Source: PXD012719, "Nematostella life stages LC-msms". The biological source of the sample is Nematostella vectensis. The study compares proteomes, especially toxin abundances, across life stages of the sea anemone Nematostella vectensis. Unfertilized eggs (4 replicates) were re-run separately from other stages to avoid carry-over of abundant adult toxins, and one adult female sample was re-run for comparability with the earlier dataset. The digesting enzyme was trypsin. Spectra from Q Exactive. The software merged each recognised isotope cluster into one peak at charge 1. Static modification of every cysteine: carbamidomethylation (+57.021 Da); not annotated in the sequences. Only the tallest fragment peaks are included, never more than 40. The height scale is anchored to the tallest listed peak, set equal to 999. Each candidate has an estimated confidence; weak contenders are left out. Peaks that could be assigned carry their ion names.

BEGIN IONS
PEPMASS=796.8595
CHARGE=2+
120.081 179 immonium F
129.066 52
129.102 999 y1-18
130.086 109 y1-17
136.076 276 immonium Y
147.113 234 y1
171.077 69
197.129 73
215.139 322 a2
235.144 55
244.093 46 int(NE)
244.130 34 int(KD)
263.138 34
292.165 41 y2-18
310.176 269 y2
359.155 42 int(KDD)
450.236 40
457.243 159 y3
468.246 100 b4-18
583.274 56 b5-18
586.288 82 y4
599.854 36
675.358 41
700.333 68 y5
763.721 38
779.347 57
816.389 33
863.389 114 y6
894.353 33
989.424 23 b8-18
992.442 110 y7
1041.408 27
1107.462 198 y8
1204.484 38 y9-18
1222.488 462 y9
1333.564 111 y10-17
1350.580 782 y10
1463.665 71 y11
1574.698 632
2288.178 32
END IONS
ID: EIKDDEYNEFYK (prob. 0.99)
PTMs: none
Formula: C72H101N15O26
Backbone bonds with an ion: 11 of 11
From protein: Histidine kinase/HSP90-like ATPase domain-containing protein (NEMVEDRAFT_v1g181671, A7RT97)
Location: 366-377
Taxon: Nematostella vectensis
Precursor neutral mass: 1591.704 Da